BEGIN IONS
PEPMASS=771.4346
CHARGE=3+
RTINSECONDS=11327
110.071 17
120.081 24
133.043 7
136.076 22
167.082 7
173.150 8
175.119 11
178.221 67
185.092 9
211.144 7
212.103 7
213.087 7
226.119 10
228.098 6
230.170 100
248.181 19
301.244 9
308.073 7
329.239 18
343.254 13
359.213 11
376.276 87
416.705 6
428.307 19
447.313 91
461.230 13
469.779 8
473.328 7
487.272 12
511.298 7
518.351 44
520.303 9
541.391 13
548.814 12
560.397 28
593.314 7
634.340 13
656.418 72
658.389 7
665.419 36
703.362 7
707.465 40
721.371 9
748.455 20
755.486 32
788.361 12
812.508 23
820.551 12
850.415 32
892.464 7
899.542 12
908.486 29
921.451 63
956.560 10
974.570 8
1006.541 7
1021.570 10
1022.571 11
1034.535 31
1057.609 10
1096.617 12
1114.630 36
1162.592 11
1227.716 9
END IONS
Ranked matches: {"[TMT6plex]-VVLDVGSGTGILC[Carbamidomethyl]M[Oxidation]FAAK[TMT6plex]": "90%"}
Modified residues: a TMT 6/10/11-plex tag on the N-terminus, carbamidomethylation on C13, oxidation on M14 and a TMT 6/10/11-plex tag on K18 | Elemental formula: C97[13C]8H176N22[15N]2O29S2 | Calculated monoisotopic mass: 2311.2686 Da | Explained intensity: 56% | Cleavages seen: 15 of 17 | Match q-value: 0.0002 | From protein: Protein arginine N-methyltransferase 1 (Prmt1, Q9JIF0) | Residues: 91-108 | Species: Mus musculus
Fragment assignments: {"376.276": "y1+ +K[TMT6plex]", "447.313": "y2+ +A", "518.351": "y3+ +A", "665.419": "y4+ +F", "329.239": "b1+ +[TMT6plex]-V", "428.307": "b2+ +V", "541.391": "b3+ +L", "656.418": "b4+ +D", "755.486": "b5+ +V", "812.508": "b6+ +G", "899.542": "b7+ +S", "956.560": "b8+ +G", "1057.609": "b9+ +T", "1114.630": "b10+ +G", "1227.716": "b11+ +I", "748.455": "y5-CH4SO+", "908.486": "y6-CH4SO+", "1021.570": "y7-CH4SO+", "1096.617": "b10-H2O+", "301.244": "a1+", "308.073": "internal C[Carbamidomethyl]M[Oxidation]", "120.081": "immonium F", "133.043": "immonium C(cam)", "230.170": "intact tag", "1022.571": "y7-CH4SO+ iso1"}
Probable co-eluting peptide: [TMT6plex]-EQFSEALQTTQIFLAK[TMT6plex] (3+), giving b2+ 487.272, y3+ 560.397, b3+ 634.340, y4+ 707.465, b4+ 721.371, y5+ 820.551, b5+ 850.415, b6+ 921.451, b7+ 1034.535, b8+ 1162.592

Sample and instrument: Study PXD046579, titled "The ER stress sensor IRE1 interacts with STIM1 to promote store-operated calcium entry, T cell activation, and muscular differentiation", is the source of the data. Organism(s): Mus musculus. Sample details: strain: mouse embryonic fibroblasts; material: cells; medium: 25 mM glucose medium; extract: Fe-NTA phosphopeptide enrichment; mixed genotypes: IRE1 knockout and IRE1 knockout with IRE1-HA re-expression. Digestion: trypsin. MS2 spectra: HCD, acquired on Orbitrap Fusion Lumos.